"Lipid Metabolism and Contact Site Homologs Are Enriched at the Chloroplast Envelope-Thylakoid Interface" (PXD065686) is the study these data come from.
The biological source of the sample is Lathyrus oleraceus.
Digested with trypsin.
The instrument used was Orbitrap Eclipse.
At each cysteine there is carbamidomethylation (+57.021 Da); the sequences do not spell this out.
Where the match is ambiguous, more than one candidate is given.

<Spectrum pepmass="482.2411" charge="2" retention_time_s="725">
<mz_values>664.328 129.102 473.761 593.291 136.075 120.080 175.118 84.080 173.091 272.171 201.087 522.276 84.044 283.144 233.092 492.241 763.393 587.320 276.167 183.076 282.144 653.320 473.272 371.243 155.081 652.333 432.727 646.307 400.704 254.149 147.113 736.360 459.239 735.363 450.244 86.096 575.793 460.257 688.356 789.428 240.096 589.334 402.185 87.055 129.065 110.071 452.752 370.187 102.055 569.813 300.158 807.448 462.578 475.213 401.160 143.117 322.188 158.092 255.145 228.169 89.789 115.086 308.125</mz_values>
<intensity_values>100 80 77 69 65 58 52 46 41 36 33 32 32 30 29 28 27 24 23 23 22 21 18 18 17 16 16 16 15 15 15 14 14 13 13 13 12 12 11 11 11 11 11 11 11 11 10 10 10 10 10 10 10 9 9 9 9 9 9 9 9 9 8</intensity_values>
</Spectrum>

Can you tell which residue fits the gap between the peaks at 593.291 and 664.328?
gap=71.037; residue=alanine (A); residue mass=71.037

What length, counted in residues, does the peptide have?
Number of residues: 9.

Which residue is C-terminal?
It is arginine (R).

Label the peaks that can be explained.
mz,ion
175.118,y1+
276.167,y2+
492.241,y4+
593.291,y5+
664.328,y6+
763.393,y7+
201.087,b2+
300.158,b3+
158.092,y1-NH3+
475.213,y4-NH3+
183.076,b2-H2O+
282.144,b3-H2O+
102.055,a1+
173.091,a2+
84.044,imm(E-H2O)

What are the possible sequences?
EAVATSETR
Certainty: 99%
Next best: none in contention

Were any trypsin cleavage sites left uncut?
Missed sites: 0.

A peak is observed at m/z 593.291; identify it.
It is y5+ at m/z 593.291: the last 5 residues (TSETR), charge 1+.